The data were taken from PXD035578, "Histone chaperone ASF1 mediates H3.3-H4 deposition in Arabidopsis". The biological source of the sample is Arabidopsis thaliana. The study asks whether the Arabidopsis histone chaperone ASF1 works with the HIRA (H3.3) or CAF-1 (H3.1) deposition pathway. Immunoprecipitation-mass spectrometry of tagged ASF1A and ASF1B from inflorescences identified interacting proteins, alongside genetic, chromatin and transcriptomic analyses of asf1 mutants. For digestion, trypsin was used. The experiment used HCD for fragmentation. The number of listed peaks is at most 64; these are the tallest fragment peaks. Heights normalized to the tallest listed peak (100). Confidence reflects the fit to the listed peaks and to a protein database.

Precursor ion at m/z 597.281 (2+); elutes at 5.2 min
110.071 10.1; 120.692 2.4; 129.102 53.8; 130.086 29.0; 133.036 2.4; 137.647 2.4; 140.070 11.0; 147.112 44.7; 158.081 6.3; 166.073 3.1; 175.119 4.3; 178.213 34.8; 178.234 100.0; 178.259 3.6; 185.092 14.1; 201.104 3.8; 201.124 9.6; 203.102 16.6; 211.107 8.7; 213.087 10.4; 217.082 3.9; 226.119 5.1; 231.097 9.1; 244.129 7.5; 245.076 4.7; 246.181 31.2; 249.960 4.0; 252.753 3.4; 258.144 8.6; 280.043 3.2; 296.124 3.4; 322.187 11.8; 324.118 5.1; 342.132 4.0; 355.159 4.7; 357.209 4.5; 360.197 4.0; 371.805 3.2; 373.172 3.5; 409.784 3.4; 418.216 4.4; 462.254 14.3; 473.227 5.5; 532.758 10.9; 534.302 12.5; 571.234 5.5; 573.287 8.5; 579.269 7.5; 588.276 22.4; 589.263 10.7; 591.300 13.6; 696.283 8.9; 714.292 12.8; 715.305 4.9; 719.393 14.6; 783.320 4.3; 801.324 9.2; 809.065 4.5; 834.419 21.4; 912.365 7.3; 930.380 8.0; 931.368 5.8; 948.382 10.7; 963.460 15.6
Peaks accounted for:
147.112 → y1 +K
246.181 → y2 +V
462.254 → y4 +SE
591.300 → y5 +E
719.393 → y6 +K
360.197 → y6^2+
834.419 → y7 +D
963.460 → y8 +E
532.758 → y9^2+ +T
231.097 → b2 +ET
948.382 → b8
129.102 → y1-18
130.086 → y1-17
357.209 → y3-18
573.287 → y5-18
473.227 → y8-18^2+
213.087 → b2-18
342.132 → b3-18
714.292 → b6-18
801.324 → b7-18
203.102 → a2
588.276 → parent-18^2+
217.082 → ES internal
244.129 → DK internal
245.076 → ED internal
258.144 → KE internal
355.159 → EDK-18 internal
373.172 → EDK internal
ID: ETEDKESEVK
Confidence: confident, 99%
Could also be: nothing close
Modifications: none | Intensity explained: 54% | Bonds covered: 8 of 9